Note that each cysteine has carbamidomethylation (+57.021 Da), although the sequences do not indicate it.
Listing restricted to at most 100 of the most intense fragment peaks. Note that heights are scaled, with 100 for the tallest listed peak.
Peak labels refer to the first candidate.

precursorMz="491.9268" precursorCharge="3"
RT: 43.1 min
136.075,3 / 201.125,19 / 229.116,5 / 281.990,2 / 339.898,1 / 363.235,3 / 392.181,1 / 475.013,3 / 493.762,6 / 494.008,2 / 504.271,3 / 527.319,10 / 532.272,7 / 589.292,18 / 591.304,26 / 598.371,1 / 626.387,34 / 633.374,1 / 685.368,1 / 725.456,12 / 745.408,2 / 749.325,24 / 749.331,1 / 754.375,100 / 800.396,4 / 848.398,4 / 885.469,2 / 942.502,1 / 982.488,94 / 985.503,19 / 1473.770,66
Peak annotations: y6 at 532.27; y7 at 589.29; y8 at 749.33; y9 at 848.40; b5 at 527.32; b6 at 626.39; b7 at 725.46; b7^2 at 363.24; b9 at 942.50; parent at 1473.77
Sequences that fit:
1) KGEVIVVCGPSGSGK	highly likely, 90%
Modifications: only the fixed ones | Elemental formula: C62H108N18O21S | Precursor error: -4.8 ppm | Intensity explained: 37% | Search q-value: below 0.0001 | Order not shown by the fragments: K1-I5, P10-K15

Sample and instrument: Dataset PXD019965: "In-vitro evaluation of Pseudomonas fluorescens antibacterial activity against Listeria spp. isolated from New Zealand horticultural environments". Sample: Pseudomonas fluorescens. Cultures grown 24 h in BHI broth, pelleted; whole-cell lysates urea-denatured, cysteines alkylated with iodoacetamide, trypsin digested; nanoLC-MS/MS on TripleTOF 6600 with information-dependent acquisition, ProteinPilot search against UniProt P. fluorescens. Recorded for this sample: material: cells; medium: BHI broth; time: 24 h growth; extract: whole-cell lysate, tryptic digest. Digestion of the proteins employed trypsin. Acquired on TripleTOF 6600.